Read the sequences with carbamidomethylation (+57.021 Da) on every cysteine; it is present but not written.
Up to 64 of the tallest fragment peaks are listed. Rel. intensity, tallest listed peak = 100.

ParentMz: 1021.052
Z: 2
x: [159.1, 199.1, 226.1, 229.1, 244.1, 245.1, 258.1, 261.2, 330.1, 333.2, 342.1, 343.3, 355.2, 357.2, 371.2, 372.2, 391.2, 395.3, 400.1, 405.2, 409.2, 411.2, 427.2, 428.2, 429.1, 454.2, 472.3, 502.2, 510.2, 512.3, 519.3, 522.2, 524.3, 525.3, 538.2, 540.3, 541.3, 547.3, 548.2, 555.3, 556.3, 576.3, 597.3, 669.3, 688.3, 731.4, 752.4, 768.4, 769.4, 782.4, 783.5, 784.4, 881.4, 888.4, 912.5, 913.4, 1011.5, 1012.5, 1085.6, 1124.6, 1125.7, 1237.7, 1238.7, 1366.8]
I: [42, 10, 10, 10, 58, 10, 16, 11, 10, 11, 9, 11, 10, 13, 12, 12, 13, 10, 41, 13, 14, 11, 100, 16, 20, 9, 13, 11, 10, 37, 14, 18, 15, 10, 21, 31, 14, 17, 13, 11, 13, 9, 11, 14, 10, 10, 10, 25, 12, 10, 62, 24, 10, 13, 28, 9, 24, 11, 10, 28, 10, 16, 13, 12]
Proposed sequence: GVWGFQELLVEPTLDIPK
Probability correct: 0.99
PTMs: none | Chemical formula: C97H149N21O27 | Intensity explained: 43% | Bond coverage: 12 of 17 | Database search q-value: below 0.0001 | Source protein: Uncharacterized protein (Tery_1726, Q114T5) | Species: Trichodesmium erythraeum | Measured neutral mass: 2040.089 Da
Assignments: 244.1 -> y2 | 357.2 -> y3 | 472.3 -> y4 | 783.5 -> y7 | 912.5 -> y8 | 1011.5 -> y9 | 1124.6 -> y10 | 1237.7 -> y11 | 1366.8 -> y12 | 343.3 -> b3 | 400.1 -> b4 | 547.3 -> b5 | 226.1 -> y2-H2O | 454.2 -> y4-H2O | 669.3 -> y6-NH3 | 372.2 -> a4 | 519.3 -> a5 | 159.1 -> Imm-W | 784.4 -> y7 13C | 913.4 -> y8 13C | 1125.7 -> y10 13C | 1238.7 -> y11 13C

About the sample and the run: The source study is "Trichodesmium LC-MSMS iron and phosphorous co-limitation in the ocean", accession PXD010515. Source species: Trichodesmium erythraeum IMS101. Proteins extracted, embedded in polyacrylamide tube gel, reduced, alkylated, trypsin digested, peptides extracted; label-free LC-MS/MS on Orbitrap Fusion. Sample details: strain: IMS101. The digestion used trypsin. Data were collected on Orbitrap Fusion. Fragment tolerance: 0.5 m/z.